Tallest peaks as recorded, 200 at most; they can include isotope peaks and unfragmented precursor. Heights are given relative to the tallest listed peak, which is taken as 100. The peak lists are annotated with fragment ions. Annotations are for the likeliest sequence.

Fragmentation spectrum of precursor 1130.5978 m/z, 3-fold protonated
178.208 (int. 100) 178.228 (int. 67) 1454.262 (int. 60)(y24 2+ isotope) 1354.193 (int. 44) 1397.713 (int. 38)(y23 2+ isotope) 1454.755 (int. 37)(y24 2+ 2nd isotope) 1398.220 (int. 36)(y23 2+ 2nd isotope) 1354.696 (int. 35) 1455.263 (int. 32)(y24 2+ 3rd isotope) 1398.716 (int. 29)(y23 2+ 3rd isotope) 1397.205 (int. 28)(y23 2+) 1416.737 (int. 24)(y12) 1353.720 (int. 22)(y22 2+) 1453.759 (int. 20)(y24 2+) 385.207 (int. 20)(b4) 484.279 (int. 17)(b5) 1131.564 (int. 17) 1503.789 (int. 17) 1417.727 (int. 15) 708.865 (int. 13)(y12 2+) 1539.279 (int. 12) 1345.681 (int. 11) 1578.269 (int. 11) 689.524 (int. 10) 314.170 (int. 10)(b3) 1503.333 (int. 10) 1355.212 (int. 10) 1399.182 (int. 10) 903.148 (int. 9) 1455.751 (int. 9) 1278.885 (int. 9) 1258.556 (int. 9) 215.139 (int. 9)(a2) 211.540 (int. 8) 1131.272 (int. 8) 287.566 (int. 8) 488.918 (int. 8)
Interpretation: EIAAVISPELEHLDK(+114.04)TLPTMNNLISQDKR (uncertain)

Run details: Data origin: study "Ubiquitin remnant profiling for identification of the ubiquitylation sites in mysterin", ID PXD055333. The sample was sourced from Homo sapiens. Digestion: trypsin. Peptides were fragmented with HCD and the spectra were recorded on Orbitrap Fusion Lumos.